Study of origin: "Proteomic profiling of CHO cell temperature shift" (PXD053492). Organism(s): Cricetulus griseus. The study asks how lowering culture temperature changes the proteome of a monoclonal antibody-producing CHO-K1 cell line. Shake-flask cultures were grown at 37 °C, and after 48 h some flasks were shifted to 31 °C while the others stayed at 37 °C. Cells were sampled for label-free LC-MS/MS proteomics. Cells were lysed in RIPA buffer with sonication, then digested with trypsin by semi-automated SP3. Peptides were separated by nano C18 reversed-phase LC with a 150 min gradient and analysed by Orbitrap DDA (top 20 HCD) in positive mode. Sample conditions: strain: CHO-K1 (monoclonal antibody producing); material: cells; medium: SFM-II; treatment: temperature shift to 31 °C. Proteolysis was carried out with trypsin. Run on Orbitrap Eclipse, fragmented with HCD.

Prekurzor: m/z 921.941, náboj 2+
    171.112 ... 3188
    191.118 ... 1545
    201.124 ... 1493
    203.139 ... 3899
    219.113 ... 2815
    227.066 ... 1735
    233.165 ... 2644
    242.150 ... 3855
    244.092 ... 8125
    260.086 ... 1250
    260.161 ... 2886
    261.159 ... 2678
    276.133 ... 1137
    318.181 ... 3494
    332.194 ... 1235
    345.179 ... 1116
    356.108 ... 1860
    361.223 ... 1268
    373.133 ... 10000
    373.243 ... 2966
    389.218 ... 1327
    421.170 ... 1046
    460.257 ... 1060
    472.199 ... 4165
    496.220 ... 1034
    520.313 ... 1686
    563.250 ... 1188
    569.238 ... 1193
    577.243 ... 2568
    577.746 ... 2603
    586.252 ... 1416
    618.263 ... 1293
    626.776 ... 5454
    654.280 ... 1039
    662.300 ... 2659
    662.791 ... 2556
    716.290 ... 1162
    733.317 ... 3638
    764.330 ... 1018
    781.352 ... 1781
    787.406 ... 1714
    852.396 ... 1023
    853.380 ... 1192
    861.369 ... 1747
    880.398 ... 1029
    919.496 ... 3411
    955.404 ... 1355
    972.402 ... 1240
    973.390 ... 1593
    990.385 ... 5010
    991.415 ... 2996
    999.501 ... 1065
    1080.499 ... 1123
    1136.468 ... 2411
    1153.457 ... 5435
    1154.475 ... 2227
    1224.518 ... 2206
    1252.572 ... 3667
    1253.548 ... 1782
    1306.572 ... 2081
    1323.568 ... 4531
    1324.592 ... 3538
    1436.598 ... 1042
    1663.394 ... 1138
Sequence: DQEVNFQEYVAFLGAL 99%
Calculated mass: 1841.8836 Da
Cleavages seen: 12 of 15
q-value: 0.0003
Neutral mass: 1841.867 Da
Specificity: one end was not made by the enzyme
Order taken from the database: D1-Q2, E8-Y9, A15-L16
Matched peaks: y2 at 203.139, y3 at 260.161, y4 at 373.243, y5 at 520.313, b2 at 244.092, b3 at 373.133, b4 at 472.199, b5 at 586.252, b6 at 733.317, b7 at 861.369, b9 at 1153.457, b10 at 1252.572, b11 at 1323.568, y3-H2O at 242.150, b2-NH3 at 227.066, b3-NH3 at 356.108, b6-NH3 at 716.290, b8-H2O at 972.402, b8-NH3 at 973.390, b9-NH3 at 1136.468, b11-NH3 at 1306.572, internal VA at 171.112, internal AF-CO at 191.118, internal AF at 219.113, internal FL-CO at 233.165, internal FL at 261.159, internal FQ at 276.133, internal VAF at 318.181, internal AFL at 332.194, internal AFLG at 389.218, internal QEY at 421.170